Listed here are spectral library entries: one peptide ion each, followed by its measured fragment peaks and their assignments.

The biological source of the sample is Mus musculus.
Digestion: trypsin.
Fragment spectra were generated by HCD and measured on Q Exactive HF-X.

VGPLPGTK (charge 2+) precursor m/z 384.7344
56.050 | 24
70.066 | 42 "P immonium"
72.081 | 54 "V immonium"
74.061 | 13 "T immonium"
84.081 | 18 "K-NH3 immonium"
86.097 | 66 "L/I immonium"
104.053 | 100
110.072 | 26
120.081 | 26
136.076 | 34
173.129 | 35
175.119 | 41
201.124 | 5
211.144 | 7
215.187 | 5
238.124 | 10
239.114 | 10
284.664 | 4
306.690 | 8 "y6++"
321.155 | 12
338.182 | 22
351.525 | 6
360.689 | 5
402.235 | 36 "y4"
440.705 | 6
451.266 | 16
467.225 | 4
475.241 | 15
515.323 | 4 "y5"
558.322 | 2
570.270 | 18
580.311 | 9
588.325 | 4
612.370 | 4 "y6"
637.330 | 65
647.312 | 3
669.393 | 10 "y7"
802.415 | 2
Assignment confidence: 98%

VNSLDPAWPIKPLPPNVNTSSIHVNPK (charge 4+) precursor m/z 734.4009
211.144 | 19 "internal PI"
212.103 | 24 "internal PN"
214.119 | 52 "b2"
244.165 | 30 "y2"
283.140 | 31 "b3-H2O"
284.122 | 36 "b3-NH3"
301.151 | 25 "b3"
316.150 | 12 "internal SLD"
339.239 | 29 "internal PIK"
355.175 | 35 "internal PAW"
358.208 | 26 "y3"
369.214 | 27
430.191 | 11 "internal NSLD"
442.210 | 12
443.250 | 13
453.267 | 12
457.278 | 14 "y4"
470.202 | 16 "internal DPAW"
528.316 | 20
545.806 | 11
549.381 | 28
586.330 | 100
594.322 | 23
602.825 | 24 "b11-NH3++"
629.365 | 16
647.278 | 24
669.278 | 21
670.320 | 14
697.355 | 16 "b7"
714.390 | 62
752.399 | 89 "y14++"
813.457 | 56 "b15++"
857.473 | 38 "y16++"
881.487 | 29 "y8"
885.479 | 58
905.526 | 16
921.516 | 14 "y17++"
922.514 | 15
926.540 | 19
982.537 | 28 "y9"
1016.539 | 37
1026.582 | 64 "y19++"
1096.575 | 42 "y10"
1111.628 | 15
1119.625 | 12 "y20++"
1195.648 | 15 "y11"
1198.649 | 10
1203.672 | 14 "y22++"
1258.616 | 19
1261.652 | 8
1309.687 | 9 "y12"
1310.697 | 9 "y12 13C"
1317.718 | 9 "y24++"
1327.683 | 9
1371.694 | 7
1406.738 | 18 "y13"
1470.761 | 6
1486.770 | 4 "y14-NH3"
1503.790 | 24 "y14"
1696.902 | 4 "y16-NH3"
1713.925 | 16 "y16"
1715.925 | 5
Assignment confidence: 99%

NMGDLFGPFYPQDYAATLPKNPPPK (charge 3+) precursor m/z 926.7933
218.096 | 13 "a2"
246.090 | 14 "b2"
247.109 | 18
259.092 | 16
264.134 | 21
292.129 | 14
302.151 | 10 "internal FGP"
303.112 | 3 "b3"
304.096 | 7 "internal MGD"
331.198 | 23
341.146 | 11 "internal PQD"
341.217 | 12 "y3"
403.159 | 8
404.144 | 17
418.138 | 21 "b4"
421.170 | 11
437.217 | 9
438.277 | 33
504.210 | 8 "internal YPQD"
531.222 | 7 "b5"
532.204 | 12
533.188 | 31
582.288 | 26
589.282 | 9
612.280 | 5
679.270 | 8
680.255 | 19
688.351 | 13
697.276 | 6
711.329 | 19
718.273 | 5
749.335 | 12
777.463 | 28 "y7"
818.939 | 33 "y15++"
835.419 | 15
881.436 | 100
918.429 | 43
994.520 | 52
1022.531 | 12 "y18++"
1051.040 | 17 "y19++"
1062.639 | 9 "y10"
1124.578 | 8 "y20++"
1156.042 | 9
1156.529 | 13
1157.580 | 51
1220.059 | 7
1221.048 | 7
1267.627 | 9
1285.080 | 8
1296.727 | 9 "y12"
1304.650 | 30
1306.606 | 3
1326.610 | 3
1411.749 | 5 "y13"
1415.674 | 3
1433.691 | 17
1434.676 | 9
1435.125 | 3
1435.644 | 4
1544.717 | 3
1562.740 | 23
1636.871 | 27 "y15"
1640.807 | 4
1663.785 | 3
Assignment confidence: 99%

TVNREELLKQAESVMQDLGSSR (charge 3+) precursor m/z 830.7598
171.113 | 34 "internal LG"
173.129 | 21 "a2"
175.119 | 37 "y1"
183.149 | 12
187.108 | 27 "internal SV"
197.129 | 8
201.123 | 17 "b2"
212.103 | 20
228.134 | 16
249.160 | 24
278.114 | 16
286.140 | 44 "internal DLG"
312.179 | 15
329.146 | 10 "internal QAE"
331.138 | 10
344.144 | 9
371.192 | 9
393.138 | 16
406.205 | 16 "y4"
411.248 | 9
457.242 | 11 "internal KQAE"
459.168 | 7
488.324 | 14
497.236 | 6
519.289 | 35 "y5"
574.312 | 17
586.797 | 16
593.759 | 13
597.339 | 22 "b10-H2O++"
602.272 | 64
606.346 | 31 "b10++"
634.316 | 22 "y6"
683.805 | 27
722.349 | 18
729.349 | 26 "b6"
762.375 | 34 "y7"
774.361 | 26
799.439 | 15 "b14++"
842.437 | 40 "b7"
893.413 | 72 "y8"
905.414 | 23
955.521 | 100 "b8"
956.457 | 79
992.462 | 46
1003.499 | 20
1055.508 | 20
1079.514 | 56 "y10"
1083.616 | 39 "b9"
1102.576 | 15
1106.483 | 24
1142.550 | 20
1172.589 | 47
1203.539 | 78
1208.559 | 35 "y11"
1279.595 | 45 "y12"
1326.638 | 7
1366.602 | 11
1383.657 | 22
1390.638 | 8 "y13-NH3"
1405.669 | 6
1407.659 | 22 "y13"
1481.636 | 7
Assignment confidence: 99%